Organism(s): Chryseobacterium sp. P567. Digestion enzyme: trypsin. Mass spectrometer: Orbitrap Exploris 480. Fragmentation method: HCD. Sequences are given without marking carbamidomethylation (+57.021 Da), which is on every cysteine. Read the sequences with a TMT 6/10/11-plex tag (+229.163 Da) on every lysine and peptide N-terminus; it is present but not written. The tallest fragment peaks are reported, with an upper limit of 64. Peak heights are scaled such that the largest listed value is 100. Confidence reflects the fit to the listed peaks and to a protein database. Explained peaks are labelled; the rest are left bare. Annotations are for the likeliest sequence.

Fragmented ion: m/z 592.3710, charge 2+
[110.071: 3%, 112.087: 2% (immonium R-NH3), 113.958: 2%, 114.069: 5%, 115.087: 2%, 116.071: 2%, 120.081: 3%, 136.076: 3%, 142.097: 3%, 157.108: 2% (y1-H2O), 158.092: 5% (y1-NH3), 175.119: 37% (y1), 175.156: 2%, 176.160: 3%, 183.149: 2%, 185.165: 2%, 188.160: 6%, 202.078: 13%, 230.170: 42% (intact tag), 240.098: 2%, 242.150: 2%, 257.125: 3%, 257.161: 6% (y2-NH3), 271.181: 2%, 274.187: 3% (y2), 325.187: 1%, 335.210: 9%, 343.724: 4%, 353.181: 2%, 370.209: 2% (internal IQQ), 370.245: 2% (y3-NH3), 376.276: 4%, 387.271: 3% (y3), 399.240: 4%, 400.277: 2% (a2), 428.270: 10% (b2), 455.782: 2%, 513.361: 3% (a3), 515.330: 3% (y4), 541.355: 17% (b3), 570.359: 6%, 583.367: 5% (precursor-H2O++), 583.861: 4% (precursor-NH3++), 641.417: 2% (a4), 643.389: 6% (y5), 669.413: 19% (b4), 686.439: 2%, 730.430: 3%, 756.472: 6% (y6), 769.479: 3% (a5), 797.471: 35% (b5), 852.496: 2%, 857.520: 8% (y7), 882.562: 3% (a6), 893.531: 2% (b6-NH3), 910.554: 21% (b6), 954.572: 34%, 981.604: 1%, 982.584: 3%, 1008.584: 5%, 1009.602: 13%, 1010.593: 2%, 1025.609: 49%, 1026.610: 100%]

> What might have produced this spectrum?
PTIQQLVR (confidence 0.99)

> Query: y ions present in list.
y1, y2, y3, y4, y5, y6 and y7.

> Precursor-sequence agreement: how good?
Theory gives m/z 592.3716; the error is then -1.1 ppm.

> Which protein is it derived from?
Small ribosomal subunit protein uS12 (rpsL, A0A0N1KSB0, Chryseobacterium indologenes), residues 2 to 9; the same sequence is also encoded elsewhere (other genes: 1).

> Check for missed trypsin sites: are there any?
No missed cleavages.